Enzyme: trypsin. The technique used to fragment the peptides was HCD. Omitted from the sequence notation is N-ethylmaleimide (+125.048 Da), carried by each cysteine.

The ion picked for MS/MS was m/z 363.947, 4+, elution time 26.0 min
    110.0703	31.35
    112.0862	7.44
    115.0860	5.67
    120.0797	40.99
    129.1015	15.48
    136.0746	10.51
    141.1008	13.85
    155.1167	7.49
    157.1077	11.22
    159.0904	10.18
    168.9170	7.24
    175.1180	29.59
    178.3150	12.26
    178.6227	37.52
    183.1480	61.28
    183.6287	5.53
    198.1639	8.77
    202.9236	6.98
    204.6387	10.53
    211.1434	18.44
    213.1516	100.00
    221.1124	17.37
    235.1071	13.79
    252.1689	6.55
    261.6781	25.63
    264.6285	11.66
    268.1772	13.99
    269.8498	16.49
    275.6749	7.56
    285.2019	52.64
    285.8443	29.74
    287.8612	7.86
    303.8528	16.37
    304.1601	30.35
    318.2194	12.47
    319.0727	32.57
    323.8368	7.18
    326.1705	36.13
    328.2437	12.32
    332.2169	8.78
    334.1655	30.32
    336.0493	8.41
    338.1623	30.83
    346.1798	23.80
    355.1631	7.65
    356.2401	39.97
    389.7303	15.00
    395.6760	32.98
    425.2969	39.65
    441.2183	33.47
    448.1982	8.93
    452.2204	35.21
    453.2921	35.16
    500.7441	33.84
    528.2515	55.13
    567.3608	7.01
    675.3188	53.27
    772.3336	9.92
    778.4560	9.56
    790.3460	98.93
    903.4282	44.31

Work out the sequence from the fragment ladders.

Neutral precursor mass: 1451.759 Da, from m/z 363.947 at charge 4+.

y series, C-terminal residue first, counted from water plus a proton (19.018):
y1 175.1180: +156.1002 = R
y2 304.1601: +129.0421 = E
y3 441.2183: +137.0582 = H
y4 528.2515: +87.0332 = S
y5 675.3188: +147.0673 = F
y6 790.3460: +115.0272 = D
y7 903.4282: +113.0822 = L/I
From: last y ion; to: whole peptide (MH+); difference: 549.34 = a stretch that the mass alone does not identify

From a start of one proton (1.007), the b ions read from the N-terminal end:
b2 285.2019: +284.1946 = a gap that fits K + R (order open)
b4 453.2921: +168.0902 = a gap that fits A + P (order open)
b? 778.4560: +325.1639 = a stretch that the mass alone does not identify

Joining the ladders at b 453.2921 and y 903.4282: 97.05 = P

From these steps alone: [gap 284.1946][gap 168.0902]PLDFSHER. Read L as L or I.

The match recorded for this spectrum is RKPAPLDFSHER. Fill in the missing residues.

Gap 284.1946 -> RK (284.196)
Gap 168.0902 -> PA (168.090)
Its calculated mass is 1451.763 Da, and the precursor gives 1451.759.

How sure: confident, 99%
Peak assignments: y1 (175.1180), y2 (304.1601), y3 (441.2183), y3++ (221.1124), y4 (528.2515), y4++ (264.6285), y5 (675.3188), y5++ (338.1623), y6 (790.3460), y6++ (395.6760), y7 (903.4282), y7++ (452.2204), y8++ (500.7441), y8+++ (334.1655), b2 (285.2019), b4 (453.2921), b5++ (275.6749), b6++ (332.2169), b7 (778.4560), b7++ (389.7303), y1-H2O (157.1077), y6-H2O (772.3336), b2-NH3 (268.1772), a4 (425.2969), internal-PL-CO (183.1480), internal-PL (211.1434), internal-FS (235.1071), internal-PLD (326.1705), immonium H (110.0703), immonium R-NH3 (112.0862), immonium F (120.0797)